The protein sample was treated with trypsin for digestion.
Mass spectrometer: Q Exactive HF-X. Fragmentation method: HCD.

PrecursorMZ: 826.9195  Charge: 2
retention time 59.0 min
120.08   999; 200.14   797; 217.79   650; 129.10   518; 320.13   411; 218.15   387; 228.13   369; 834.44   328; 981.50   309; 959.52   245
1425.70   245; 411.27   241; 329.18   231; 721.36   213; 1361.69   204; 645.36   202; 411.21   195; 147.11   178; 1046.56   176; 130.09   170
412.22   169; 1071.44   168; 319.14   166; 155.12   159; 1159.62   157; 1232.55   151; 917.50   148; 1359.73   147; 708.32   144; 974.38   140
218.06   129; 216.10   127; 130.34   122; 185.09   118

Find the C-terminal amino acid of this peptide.
K (lysine).

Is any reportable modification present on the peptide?
Yes. Mods: oxidation on M9.

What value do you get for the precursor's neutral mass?
With 1.00728 as the proton mass, (m/z − 1.00728) × 2 = 1651.824 Da.

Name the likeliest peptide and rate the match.
NLTTNQFLM[+15.9949]QEVAK
Match confidence: 0.99
Runners-up: -

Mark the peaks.
120.08: imm F; 129.10: y1-H2O; 130.09: y1-NH3; 147.11: y1; 200.14: a2; 218.15: y2; 228.13: b2; 329.18: b3; 412.22: b4-H2O; 721.36: y6; 834.44: y7; 981.50: y8; 1425.70: y12

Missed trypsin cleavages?
The peptide contains none.